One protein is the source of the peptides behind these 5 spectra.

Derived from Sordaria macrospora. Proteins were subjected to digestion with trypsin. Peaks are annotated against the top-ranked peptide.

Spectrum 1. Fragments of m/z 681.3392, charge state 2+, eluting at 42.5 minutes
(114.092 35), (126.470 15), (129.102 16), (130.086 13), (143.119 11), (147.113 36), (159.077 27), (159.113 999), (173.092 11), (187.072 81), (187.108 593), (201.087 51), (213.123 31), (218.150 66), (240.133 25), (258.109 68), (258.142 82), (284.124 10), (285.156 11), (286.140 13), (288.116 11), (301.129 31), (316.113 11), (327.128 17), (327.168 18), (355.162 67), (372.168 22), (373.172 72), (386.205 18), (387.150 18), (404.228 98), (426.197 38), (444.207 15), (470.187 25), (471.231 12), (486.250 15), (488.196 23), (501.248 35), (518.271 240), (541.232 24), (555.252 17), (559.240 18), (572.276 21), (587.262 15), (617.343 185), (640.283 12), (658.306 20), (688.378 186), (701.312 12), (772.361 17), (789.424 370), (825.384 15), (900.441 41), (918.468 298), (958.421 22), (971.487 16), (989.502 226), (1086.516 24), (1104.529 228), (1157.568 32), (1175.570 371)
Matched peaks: 129.102 y1-H2O, 130.086 y1-NH3, 147.113 y1, 159.077 internal AD-CO, 159.113 a2, 173.092 internal TA, 187.072 internal AD, 187.108 b2, 201.087 internal AE, 218.150 y2, 240.133 b3-H2O, 258.109 internal ADA, 258.142 b3, 285.156 internal AVN, 286.140 internal VAD, 301.129 internal NW, 316.113 internal DAE, 355.162 b4-H2O, 372.168 internal NWA, 373.172 b4, 386.205 internal TAVN, 387.150 internal ADAE, 404.228 y3, 426.197 b5-H2O, 444.207 b5, 471.231 internal AVNW, 486.250 y9-H2O²⁺, 501.248 y4-NH3, 518.271 y4, 617.343 y5, 688.378 y6, 789.424 y7, 918.468 y8, 971.487 y9-H2O, 989.502 y9, 1086.516 y10-H2O, 1104.529 y10, 1157.568 y11-H2O, 1175.570 y11
Proposed peptides: {"SVADAETAVNWAK": "very strong, 99%"}

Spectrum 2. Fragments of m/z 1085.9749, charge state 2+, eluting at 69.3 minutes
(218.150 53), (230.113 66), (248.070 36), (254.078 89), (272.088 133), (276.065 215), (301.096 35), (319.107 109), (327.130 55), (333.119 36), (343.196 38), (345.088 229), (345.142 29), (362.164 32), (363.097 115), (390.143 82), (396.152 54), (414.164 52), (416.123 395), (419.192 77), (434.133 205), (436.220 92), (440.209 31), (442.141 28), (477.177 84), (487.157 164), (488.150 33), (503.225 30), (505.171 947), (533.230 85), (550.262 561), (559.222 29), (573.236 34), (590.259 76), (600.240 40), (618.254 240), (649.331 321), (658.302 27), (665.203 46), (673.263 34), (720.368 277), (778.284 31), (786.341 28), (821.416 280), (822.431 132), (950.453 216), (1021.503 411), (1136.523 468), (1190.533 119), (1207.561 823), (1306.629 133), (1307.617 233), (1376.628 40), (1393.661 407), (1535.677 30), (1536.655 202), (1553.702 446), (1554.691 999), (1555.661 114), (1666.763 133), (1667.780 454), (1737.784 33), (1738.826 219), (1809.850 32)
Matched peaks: 218.150 y2, 230.113 internal SAA, 248.070 a2, 276.065 b2, 301.096 internal C(cam)SA-H2O, 319.107 internal C(cam)SA, 333.119 internal NW(diox), 343.196 internal SAAI, 345.088 b3-H2O, 363.097 b3, 390.143 internal C(cam)SAA, 416.123 b4-H2O, 419.192 y3-NH3, 434.133 b4, 436.220 y3, 477.177 a5, 487.157 b5-H2O, 503.225 internal AVNW(diox), 505.171 b5, 533.230 y4-NH3, 550.262 y4, 590.259 a6, 600.240 b6-H2O, 618.254 b6, 649.331 y5, 720.368 y6, 778.284 b7, 821.416 y7, 950.453 y8, 1021.503 y9, 1136.523 y10, 1190.533 y11-NH3, 1207.561 y11, 1306.629 y12, 1376.628 y13-NH3, 1393.661 y13, 1535.677 y14-H2O, 1536.655 y14-NH3, 1553.702 y14, 1666.763 y15
Proposed peptides: {"DC(cam)SAAIC(cam)SVADAETAVNW(diox)AK": "strong, 90%"}

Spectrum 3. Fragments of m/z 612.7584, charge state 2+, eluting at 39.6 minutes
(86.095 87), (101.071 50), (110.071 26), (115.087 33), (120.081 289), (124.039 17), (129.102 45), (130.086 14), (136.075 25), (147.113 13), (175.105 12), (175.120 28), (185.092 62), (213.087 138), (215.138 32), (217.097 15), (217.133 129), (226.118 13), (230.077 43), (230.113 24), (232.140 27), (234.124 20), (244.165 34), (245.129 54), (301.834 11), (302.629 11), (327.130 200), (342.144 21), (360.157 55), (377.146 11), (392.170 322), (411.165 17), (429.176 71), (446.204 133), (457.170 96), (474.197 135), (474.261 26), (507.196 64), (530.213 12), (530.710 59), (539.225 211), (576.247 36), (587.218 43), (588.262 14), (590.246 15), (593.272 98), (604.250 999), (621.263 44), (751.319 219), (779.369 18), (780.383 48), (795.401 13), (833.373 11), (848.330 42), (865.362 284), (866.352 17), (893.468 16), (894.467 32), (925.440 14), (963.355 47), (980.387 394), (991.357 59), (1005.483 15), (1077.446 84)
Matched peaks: 120.081 imm F, 175.120 y1, 185.092 internal PD-CO, 213.087 internal PD, 217.133 a2, 230.077 internal DN, 232.140 y2, 245.129 b2, 302.629 y5²⁺, 327.130 internal PDN, 342.144 b3-H2O, 360.157 b3, 377.146 internal DNF, 392.170 y3, 446.204 a4, 457.170 b4-NH3, 474.197 b4, 507.196 y4, 530.213 y9-H2O²⁺, 530.710 y9-NH3²⁺, 539.225 y9²⁺, 587.218 y5-NH3, 593.272 a5, 604.250 y5, 621.263 b5, 751.319 y6, 848.330 y7-NH3, 865.362 y7, 963.355 y8-NH3, 980.387 y8, 1077.446 y9
Proposed peptides: {"FPDNFPDC(cam)GR": "very strong, 99%"}

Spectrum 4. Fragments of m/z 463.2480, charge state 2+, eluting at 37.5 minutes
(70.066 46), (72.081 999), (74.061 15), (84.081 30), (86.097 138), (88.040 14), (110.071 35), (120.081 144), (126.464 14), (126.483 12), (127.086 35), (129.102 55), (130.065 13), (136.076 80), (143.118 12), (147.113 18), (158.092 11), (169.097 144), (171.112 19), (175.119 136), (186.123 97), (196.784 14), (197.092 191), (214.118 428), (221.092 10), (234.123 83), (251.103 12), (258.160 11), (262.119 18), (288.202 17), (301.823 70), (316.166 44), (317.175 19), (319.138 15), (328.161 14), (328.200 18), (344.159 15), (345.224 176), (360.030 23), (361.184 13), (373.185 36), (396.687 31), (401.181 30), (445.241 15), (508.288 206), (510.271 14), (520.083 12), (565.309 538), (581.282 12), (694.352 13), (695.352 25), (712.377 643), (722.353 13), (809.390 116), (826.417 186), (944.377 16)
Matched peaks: 72.081 imm V, 86.097 imm L/I, 120.081 imm F, 136.076 imm Y, 143.118 internal GI-CO, 158.092 y1-NH3, 171.112 internal GI, 175.119 y1, 186.123 a2, 197.092 b2-NH3, 214.118 b2, 221.092 internal GY, 234.123 internal NF-CO, 262.119 internal NF, 288.202 y2, 319.138 internal NFG, 328.200 y3-NH3, 344.159 b3-NH3, 345.224 y3, 361.184 b3, 401.181 b4-NH3, 508.288 y4, 565.309 y5, 695.352 y6-NH3, 712.377 y6, 809.390 y7-NH3, 826.417 y7
Proposed peptides: {"VNFGYGIR": "very strong, 99%"}

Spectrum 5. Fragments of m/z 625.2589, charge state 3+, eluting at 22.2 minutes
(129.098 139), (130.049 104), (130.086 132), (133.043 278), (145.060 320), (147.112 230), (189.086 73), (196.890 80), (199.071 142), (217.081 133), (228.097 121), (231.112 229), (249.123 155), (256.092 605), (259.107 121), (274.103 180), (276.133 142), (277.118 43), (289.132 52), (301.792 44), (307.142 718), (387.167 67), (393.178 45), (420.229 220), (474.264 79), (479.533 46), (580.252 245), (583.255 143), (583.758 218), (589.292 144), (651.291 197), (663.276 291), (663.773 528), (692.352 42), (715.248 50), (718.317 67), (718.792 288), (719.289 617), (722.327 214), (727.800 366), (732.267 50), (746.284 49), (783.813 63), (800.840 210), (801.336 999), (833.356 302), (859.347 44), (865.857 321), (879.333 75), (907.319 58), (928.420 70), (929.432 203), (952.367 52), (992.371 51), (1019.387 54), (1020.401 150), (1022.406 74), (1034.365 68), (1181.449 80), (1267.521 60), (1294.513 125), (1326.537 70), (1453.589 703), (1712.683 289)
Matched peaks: 130.086 y1-NH3, 133.043 imm C(cam), 145.060 b2, 147.112 y1, 189.086 internal SE-CO, 199.071 internal SE-H2O, 217.081 internal SE, 249.123 internal EF-CO, 256.092 b3-H2O, 259.107 internal EF-H2O, 274.103 b3, 276.133 internal FQ, 277.118 internal EF, 289.132 y2-H2O, 307.142 y2, 420.229 y3, 580.252 y4, 583.255 y10²⁺, 651.291 y5, 663.276 y11²⁺, 718.792 y12-NH3²⁺, 722.327 y6, 800.840 y13²⁺, 952.367 y8, 1019.387 b9-H2O, 1020.401 b9-NH3, 1294.513 b12, 1453.589 y12, 1712.683 y14-NH3
Proposed peptides: {"GSEFQC(cam)GRDDAAC(cam)LC(cam)K": "very strong, 99%"}

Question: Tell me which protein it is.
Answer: CFEM domain-containing protein (SMACR_07261, A0A8S8ZM81).

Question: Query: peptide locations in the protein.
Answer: FPDNFPDCGR (20-29), GSEFQCGRDDAACLCK (40-55), VNFGYGIR (57-64), DCSAAICSVADAETAVNWAK (65-84), SVADAETAVNWAK (72-84).

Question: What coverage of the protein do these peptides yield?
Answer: The coverage comes to 54 of 274 residues, or 20%.